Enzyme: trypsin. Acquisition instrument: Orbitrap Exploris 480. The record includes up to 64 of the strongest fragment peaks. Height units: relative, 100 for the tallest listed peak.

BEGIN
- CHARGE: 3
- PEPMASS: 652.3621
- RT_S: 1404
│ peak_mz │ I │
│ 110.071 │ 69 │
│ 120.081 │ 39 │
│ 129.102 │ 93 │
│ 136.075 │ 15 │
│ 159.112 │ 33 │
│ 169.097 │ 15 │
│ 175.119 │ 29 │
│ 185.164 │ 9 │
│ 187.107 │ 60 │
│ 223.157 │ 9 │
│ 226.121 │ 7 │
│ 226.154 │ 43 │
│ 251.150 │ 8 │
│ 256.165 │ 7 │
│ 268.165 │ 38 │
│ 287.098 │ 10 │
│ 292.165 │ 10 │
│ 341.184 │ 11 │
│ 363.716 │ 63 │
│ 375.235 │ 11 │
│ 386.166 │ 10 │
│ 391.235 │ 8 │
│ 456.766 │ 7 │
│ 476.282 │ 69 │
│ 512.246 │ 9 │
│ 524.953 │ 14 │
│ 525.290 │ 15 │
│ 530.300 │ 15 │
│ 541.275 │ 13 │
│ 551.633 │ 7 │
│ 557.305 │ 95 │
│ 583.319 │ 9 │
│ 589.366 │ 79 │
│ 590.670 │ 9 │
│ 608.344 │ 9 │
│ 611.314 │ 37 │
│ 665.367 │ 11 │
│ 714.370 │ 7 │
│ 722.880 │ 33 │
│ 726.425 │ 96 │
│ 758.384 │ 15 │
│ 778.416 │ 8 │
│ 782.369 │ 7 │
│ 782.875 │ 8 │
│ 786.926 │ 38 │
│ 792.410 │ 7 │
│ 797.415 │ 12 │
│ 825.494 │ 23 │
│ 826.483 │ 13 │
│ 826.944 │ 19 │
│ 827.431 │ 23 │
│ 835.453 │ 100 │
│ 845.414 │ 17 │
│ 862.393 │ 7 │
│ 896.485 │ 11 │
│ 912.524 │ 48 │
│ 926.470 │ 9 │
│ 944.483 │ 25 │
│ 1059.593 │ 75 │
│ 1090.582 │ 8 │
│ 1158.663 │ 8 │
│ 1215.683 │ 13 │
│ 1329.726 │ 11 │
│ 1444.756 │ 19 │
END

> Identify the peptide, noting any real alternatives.
VSVPKDNGVFSVHITSLR
Reliability: 99%

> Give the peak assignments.
175.119 y1
375.235 y3
476.282 y4
589.366 y5
726.425 y6
363.716 y6^2
825.494 y7
912.524 y8
456.766 y8^2
1059.593 y9
530.300 y9^2
1158.663 y10
1215.683 y11
608.344 y11^2
1329.726 y12
665.367 y12^2
1444.756 y13
722.880 y13^2
786.926 y14^2
835.453 y15^2
557.305 y15^3
187.107 b2
256.165 b5^2
797.415 b8
896.485 b9
714.370 y13-17^2
778.416 y14-17^2
826.944 y15-17^2
169.097 b2-18
268.165 b3-18
159.112 a2
223.157 internal HI-28
226.154 internal PK
251.150 internal HI
287.098 internal DNG
341.184 internal PKD
386.166 internal DNGV
512.246 internal PKDNG
611.314 internal PKDNGV
110.071 imm(H)
120.081 imm(F)